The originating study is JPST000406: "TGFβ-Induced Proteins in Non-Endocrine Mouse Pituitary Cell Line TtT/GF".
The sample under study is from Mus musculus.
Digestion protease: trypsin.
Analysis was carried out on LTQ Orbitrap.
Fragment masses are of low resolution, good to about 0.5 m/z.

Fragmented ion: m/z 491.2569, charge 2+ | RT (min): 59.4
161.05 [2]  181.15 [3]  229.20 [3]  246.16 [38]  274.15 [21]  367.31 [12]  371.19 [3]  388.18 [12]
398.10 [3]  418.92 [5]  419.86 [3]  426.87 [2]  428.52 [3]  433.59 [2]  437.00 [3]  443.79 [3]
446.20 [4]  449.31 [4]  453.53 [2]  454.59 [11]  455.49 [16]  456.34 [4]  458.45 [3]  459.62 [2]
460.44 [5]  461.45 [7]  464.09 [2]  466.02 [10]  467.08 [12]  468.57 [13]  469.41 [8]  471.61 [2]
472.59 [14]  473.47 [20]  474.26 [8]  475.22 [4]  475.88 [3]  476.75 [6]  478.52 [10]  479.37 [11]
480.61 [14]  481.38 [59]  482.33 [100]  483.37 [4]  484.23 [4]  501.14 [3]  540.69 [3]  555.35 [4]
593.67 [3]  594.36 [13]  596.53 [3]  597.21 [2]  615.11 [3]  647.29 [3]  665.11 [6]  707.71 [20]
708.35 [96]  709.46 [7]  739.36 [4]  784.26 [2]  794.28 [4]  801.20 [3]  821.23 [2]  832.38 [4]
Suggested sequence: C[+57.0215]ININWR[+6.0201], probability 99%
Modifications: carbamidomethylation on C1 and a heavy SILAC label on R7 | Formula: C36[13C]6H66N14O11S | Monoisotopic mass: 980.4957 Da | Precursor error: +3.6 ppm | Explained intensity: 55% | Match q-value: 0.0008 | Source protein: Prolow-density lipoprotein receptor-related protein 1 (Lrp1, Q91ZX7) | Neutral mass: 980.499 Da
Assignments: 181.15 (y1); 246.16 (a2); 274.15 (b2); 367.31 (y2); 371.19 (b3-17); 388.18 (b3); 481.38 (y3); 482.33 (prec-18^2+); 484.23 (b4-17); 594.36 (y4); 597.21 (b5-18); 708.35 (y5); 709.46 (y5 iso1)